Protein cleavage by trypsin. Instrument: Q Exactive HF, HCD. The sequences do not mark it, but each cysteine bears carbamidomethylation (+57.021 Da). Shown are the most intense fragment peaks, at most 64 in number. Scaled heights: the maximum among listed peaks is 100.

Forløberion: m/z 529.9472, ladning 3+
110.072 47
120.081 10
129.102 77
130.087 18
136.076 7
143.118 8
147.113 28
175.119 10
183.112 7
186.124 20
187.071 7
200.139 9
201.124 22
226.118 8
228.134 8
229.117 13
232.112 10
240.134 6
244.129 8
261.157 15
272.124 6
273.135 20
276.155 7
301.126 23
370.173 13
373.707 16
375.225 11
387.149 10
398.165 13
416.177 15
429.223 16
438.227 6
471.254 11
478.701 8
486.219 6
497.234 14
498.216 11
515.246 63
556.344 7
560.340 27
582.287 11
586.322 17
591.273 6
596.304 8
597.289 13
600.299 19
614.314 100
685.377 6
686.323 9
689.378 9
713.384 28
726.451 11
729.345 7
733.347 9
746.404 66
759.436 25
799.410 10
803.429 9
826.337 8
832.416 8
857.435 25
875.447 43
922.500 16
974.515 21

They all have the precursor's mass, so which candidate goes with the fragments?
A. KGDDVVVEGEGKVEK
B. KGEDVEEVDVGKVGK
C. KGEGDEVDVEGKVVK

(A)
Ion types: b and y; matched: 15 for A, 2 for B and 2 for C.

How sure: near certain
Fragment ions: 129.10 y1-H2O, 130.09 y1-NH3, 147.11 y1, 186.12 b2, 187.07 EG internal, 201.12 VE-CO internal, 229.12 VE internal, 276.16 y2, 373.71 y7²⁺, 375.23 y3, 387.15 GDDV internal, 398.17 b4-H2O, 416.18 b4, 429.22 y8-H2O²⁺, 438.23 y8²⁺, 497.23 b5-H2O, 498.22 b5-NH3, 515.25 b5, 560.34 y5, 586.32 a6, 596.30 b6-H2O, 597.29 b6-NH3, 614.31 b6, 689.38 y6, 713.38 b7, 746.40 y7, 857.44 y8-H2O, 875.45 y8, 974.52 y9